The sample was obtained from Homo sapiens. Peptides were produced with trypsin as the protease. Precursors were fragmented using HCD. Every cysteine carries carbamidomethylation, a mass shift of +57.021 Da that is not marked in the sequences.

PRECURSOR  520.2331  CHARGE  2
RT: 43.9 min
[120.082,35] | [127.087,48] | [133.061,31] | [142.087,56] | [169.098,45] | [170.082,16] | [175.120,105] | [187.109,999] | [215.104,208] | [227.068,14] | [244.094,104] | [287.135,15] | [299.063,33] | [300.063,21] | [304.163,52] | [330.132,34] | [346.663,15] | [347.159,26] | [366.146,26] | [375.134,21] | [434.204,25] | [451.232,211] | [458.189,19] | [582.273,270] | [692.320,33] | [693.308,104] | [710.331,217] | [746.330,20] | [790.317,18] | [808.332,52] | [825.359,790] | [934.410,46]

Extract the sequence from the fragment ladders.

Neutral mass 1038.452 Da (precursor m/z 520.2331, 2+).

y ladder, read from the C-terminal end, beginning with water plus a proton (19.018):
y1 175.120: +156.102 = R
y2 304.163: +129.043 = tentatively E
y3 451.232: +147.069 = F
y4 582.273: +131.041 = M
y5 710.331: +128.058 = Q
y6 825.359: +115.028 = D
What is left from the last y ion to MH+: 214.10 = perhaps D + V (order unknown)

b series read N-terminus first; origin at a proton (1.007):
b2 215.104: +214.097 = perhaps D + V (order unknown)
b3 330.132: +115.028 = D
b4 458.189: +128.057 = Q

Result: [gap 214.097]DQMF[gap 129.043]R, incomplete where a mass is shown.

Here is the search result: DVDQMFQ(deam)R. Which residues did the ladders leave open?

214.097 Da is DV, whose residues add up to 214.095.
129.043 Da is Q(deam), whose residues add up to 129.043.
The whole peptide comes to 1038.444 Da, against 1038.452 measured.

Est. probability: 0.99
Assignments: {"imm F": 120.082, "y1": 175.120, "a2": 187.109, "b2": 215.104, "int DQ": 244.094, "y2-NH3": 287.135, "y2": 304.163, "b3": 330.132, "y5-NH3^2": 347.159, "int DQM": 375.134, "y3-NH3": 434.204, "y3": 451.232, "b4": 458.189, "y4": 582.273, "y5-NH3": 693.308, "y5": 710.331, "y6-NH3": 808.332, "y6": 825.359}